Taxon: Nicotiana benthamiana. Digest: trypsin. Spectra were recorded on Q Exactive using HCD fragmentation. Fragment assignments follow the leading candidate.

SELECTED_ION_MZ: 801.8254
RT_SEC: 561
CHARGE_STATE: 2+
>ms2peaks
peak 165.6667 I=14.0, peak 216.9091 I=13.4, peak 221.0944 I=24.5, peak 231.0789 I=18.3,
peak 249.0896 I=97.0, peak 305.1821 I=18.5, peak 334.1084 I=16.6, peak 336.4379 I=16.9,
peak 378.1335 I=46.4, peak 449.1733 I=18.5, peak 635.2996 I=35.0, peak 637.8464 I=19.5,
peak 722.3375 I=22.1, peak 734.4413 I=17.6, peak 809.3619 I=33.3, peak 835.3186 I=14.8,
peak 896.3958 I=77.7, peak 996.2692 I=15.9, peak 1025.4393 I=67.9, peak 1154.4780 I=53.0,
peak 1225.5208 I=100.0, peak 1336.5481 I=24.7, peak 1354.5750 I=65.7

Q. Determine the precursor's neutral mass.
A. 1601.636 Da = 2 × (m/z − 1.00728).

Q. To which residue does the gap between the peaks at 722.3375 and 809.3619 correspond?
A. The step is 87.0244; serine (S) has residue mass 87.0320 and matches it.

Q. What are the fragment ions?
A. 221.0944 (a2) | 231.0789 (b2-H2O) | 249.0896 (b2) | 305.1821 (y3) | 378.1335 (b3) | 449.1733 (b4) | 635.2996 (y7) | 722.3375 (y8) | 809.3619 (y9) | 896.3958 (y10) | 1025.4393 (y11) | 1154.4780 (y12) | 1225.5208 (y13) | 1336.5481 (y14-H2O) | 1354.5750 (y14)

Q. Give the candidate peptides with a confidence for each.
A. M(+15.99)TEAEESSSGSGEASK [0.99]

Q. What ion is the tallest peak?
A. The peak at m/z 1225.5208 is the ion y13, which here means the last 13 residues (AEESSSGSGEASK), charge 1+.

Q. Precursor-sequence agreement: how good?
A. The calculated m/z comes out at 801.8254, for an error of 0.0 ppm.

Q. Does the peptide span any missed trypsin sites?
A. No, none.

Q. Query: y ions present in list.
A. y3, y7, y8, y9, y10, y11, y12, y13 and y14.